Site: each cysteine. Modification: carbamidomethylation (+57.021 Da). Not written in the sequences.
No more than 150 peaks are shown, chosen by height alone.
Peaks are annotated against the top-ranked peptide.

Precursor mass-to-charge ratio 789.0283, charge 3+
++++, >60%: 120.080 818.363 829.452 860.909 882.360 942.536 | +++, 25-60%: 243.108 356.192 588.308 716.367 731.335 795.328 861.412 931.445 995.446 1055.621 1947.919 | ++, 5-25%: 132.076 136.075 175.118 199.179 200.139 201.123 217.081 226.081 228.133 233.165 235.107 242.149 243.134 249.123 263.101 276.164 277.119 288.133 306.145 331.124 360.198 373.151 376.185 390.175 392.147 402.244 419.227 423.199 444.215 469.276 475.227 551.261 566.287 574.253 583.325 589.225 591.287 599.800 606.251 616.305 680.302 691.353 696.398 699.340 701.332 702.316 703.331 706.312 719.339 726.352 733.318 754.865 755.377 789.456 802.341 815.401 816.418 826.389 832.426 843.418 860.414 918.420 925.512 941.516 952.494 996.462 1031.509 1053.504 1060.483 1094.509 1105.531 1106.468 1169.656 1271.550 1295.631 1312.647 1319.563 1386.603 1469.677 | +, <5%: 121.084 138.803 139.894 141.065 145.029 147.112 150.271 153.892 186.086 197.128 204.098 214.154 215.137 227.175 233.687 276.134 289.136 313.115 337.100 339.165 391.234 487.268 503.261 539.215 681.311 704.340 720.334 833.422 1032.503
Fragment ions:
120.080: immonium F
121.084: immonium F 13C
175.118: y1
201.123: b2
276.134: y4(2+)
276.164: y2
313.115: int SEN-18
331.124: int SEN
376.185: int IFD
390.175: int NFQ
392.147: int DFE
423.199: y3
444.215: b4
503.261: int NFQI
539.215: int FDFE
551.261: y4
574.253: b5-17
591.287: b5
616.305: y5-64
680.302: y5
681.311: y5 13C
701.332: b6-18
702.316: b6-17
719.339: b6
731.335: y6-64
795.328: y6
815.401: b7-17
818.363: y7-64
832.426: b7
833.422: b7 13C
882.360: y7
931.445: y8-64
995.446: y8
1060.483: y9-64
1094.509: b9
1106.468: y9-18
1271.550: y10
1386.603: y11
Putative IDs:
#1 ISENFQIFDFELSDEQM(ox)TR: 0.99
Elemental formula: C103H153N25O37S; Precursor mass error: +2.1 ppm; Share of listed intensity explained: 38%; Bond coverage: 15 of 18; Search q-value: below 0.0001; Neutral mass: 2364.063 Da
Probably co-isolated: NQILNLTTDNANILLQIDNAR (3+), giving b2 243.108, b3 356.192, y3 360.198, b4 469.276, y4 475.227, y5 588.308, b6 696.398, y6 716.367, y7 829.452, y8 942.536, y9 1055.621, y10 1169.656, b12 1312.647

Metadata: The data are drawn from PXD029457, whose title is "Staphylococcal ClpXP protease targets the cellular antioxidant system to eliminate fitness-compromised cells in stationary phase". The analysed material came from Staphylococcus aureus. For digestion, trypsin was used. MS instrument: Orbitrap Fusion Lumos.